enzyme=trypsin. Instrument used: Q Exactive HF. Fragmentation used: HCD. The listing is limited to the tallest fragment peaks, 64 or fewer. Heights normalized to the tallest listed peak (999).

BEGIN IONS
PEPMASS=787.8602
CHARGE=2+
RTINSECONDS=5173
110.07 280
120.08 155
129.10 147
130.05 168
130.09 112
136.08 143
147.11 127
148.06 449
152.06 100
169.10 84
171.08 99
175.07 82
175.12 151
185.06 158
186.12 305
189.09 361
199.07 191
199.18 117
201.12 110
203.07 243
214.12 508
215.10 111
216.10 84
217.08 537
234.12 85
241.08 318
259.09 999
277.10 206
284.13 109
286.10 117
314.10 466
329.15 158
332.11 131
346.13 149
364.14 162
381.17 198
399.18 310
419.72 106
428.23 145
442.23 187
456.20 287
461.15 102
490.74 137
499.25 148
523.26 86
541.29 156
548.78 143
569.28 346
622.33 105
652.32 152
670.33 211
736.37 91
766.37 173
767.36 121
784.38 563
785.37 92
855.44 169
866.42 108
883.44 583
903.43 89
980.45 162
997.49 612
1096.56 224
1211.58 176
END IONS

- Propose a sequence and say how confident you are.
  NFHGLTNVNVDSEE (0.99)

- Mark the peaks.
  110.07,imm H
120.08,imm F
130.05,y1-H2O
148.06,y1
175.07,int. DS-CO
185.06,int. DS-H2O
186.12,int. NV-CO
189.09,int. SE-CO
199.07,int. SE-H2O
203.07,int. DS
214.12,int. NV
215.10,int. VD
216.10,int. TN
217.08,int. SE
234.12,a2
259.09,y2-H2O
277.10,y2
314.10,int. DSE-H2O
329.15,int. NVD
332.11,int. DSE
346.13,y3-H2O
364.14,y3
381.17,b3-H2O
399.18,b3
442.23,b8²⁺
456.20,b4
461.15,y4-H2O
490.74,b9-NH3²⁺
499.25,b9²⁺
541.29,a5
548.78,b10²⁺
569.28,b5
652.32,b6-H2O
670.33,b6
766.37,b7-H2O
767.36,b7-NH3
784.38,b7
855.44,a8
866.42,b8-NH3
883.44,b8
997.49,b9
1096.56,b10
1211.58,b11

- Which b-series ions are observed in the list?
  b3, b4, b5, b6, b7, b8, b9, b10 and b11.